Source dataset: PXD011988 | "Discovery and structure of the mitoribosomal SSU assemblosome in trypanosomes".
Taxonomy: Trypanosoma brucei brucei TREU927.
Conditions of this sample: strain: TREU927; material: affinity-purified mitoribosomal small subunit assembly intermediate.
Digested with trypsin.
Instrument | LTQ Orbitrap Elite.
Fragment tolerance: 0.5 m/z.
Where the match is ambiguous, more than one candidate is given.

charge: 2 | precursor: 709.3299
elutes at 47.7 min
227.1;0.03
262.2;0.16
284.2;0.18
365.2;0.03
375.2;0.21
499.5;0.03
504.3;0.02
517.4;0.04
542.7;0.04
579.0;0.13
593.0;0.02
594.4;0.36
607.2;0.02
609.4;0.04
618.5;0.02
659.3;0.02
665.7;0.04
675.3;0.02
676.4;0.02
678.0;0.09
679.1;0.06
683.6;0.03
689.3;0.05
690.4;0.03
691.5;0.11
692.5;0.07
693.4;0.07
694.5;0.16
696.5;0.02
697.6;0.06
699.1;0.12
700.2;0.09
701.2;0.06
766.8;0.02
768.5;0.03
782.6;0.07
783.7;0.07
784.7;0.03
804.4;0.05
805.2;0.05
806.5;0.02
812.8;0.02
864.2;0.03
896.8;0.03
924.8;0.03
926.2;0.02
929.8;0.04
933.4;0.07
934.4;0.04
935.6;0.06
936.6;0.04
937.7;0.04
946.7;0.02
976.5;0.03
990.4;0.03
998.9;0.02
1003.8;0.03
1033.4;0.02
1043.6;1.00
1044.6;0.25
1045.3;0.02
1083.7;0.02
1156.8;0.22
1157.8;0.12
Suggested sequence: TC(cam)LPYSSLMSMK (99%)
Chemical formula: C60H100N14O19S3
Theoretical neutral mass: 1416.6451 Da
Mass error: +0.1 ppm
Share of listed intensity explained: 47%
Bond coverage: 5 of 11
Organism: Trypanosoma brucei
Neutral mass: 1416.645 Da
Order not fixed by the main ion series: T1-C2, P4-S6, L8-M9, S10-K12
Fragment annotation:
b2	262.2
y3	365.2
b3	375.2
y10^2	579.0
y5	609.4
a6	694.5
y6	696.5
y9	1043.6
y9+i	1044.6
y10	1156.8
y10+i	1157.8